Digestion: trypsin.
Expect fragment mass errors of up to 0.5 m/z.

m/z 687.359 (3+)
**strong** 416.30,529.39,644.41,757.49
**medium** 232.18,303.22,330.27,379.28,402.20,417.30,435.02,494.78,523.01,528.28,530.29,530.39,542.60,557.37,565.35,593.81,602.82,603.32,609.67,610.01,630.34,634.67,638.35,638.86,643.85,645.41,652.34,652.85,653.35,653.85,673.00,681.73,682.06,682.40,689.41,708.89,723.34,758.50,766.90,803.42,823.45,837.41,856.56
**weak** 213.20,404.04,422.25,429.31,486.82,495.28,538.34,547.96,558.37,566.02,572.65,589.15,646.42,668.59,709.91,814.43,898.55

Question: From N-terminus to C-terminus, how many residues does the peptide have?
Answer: The peptide has 19 residues.

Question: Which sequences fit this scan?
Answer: {"TKVDLMDQGTDVIDILAGR": "firm"}

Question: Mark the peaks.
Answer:
- 644.41: y6
- 757.49: y7
- 529.39: y5
- 416.30: y4
- 602.82: b11(2+)
- 303.22: y3
- 758.50: y7 M+1
- 593.81: b11-18(2+)
- 856.56: y8
- 645.41: y6 M+1
- 652.34: b12(2+)
- 417.30: y4 M+1
- 379.28: y7(2+)
- 494.78: b9(2+)
- 557.37: b5
- 803.42: b7
- 708.89: b13(2+)
- 530.29: y5 M+1
- 232.18: y2
- 565.35: y11(2+)
- 213.20: b2-17

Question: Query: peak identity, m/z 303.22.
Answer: Peak m/z 303.22 -> y3: the last 3 residues (AGR), charge 1+.

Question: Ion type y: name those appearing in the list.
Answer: y2, y3, y4, y5, y6, y7, y8 and y11.

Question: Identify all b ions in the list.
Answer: b5, b7, b9, b11, b12 and b13.

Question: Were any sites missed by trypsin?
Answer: The count is 1, after K2.